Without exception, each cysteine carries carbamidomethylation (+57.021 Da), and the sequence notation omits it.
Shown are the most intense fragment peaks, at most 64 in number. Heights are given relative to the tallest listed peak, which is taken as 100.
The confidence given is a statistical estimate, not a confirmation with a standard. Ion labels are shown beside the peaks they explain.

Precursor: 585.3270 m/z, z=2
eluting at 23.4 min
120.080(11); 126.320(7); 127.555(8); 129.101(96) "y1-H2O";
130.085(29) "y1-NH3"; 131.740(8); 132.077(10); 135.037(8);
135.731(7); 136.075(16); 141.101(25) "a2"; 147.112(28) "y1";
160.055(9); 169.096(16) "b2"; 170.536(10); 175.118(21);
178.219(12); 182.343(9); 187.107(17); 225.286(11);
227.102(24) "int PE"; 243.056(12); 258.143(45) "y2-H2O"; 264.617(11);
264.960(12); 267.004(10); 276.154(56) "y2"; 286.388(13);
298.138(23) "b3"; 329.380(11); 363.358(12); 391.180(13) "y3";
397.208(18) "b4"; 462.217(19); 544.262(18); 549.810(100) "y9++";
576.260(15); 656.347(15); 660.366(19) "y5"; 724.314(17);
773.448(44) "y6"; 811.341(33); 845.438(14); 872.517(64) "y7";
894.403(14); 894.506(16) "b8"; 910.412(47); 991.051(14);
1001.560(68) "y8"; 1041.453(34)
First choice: APEVILRN(deam)EK (confidence 99%)
PTMs: deamidation on N8
Monoisotopic mass: 1168.6452 Da
Matched intensity: 59%
Backbone bonds with an ion: 8 of 9
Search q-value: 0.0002
From protein: DNA-directed RNA polymerase subunit beta' (rpoC, A5FIJ4)
Position in protein: 308-317
Organism: Flavobacterium johnsoniae

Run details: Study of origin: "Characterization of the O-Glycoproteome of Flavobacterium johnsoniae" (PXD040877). Material from Flavobacterium johnsoniae UW101 was analysed. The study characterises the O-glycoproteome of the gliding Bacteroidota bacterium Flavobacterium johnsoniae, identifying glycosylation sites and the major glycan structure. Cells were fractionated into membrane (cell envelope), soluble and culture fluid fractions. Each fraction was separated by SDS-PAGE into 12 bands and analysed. Experimental condition: strain: UW101; material: soluble fraction; extract: SDS-PAGE gel bands, trypsin digest. Digestion enzyme: trypsin. MS instrument: Orbitrap Fusion Lumos.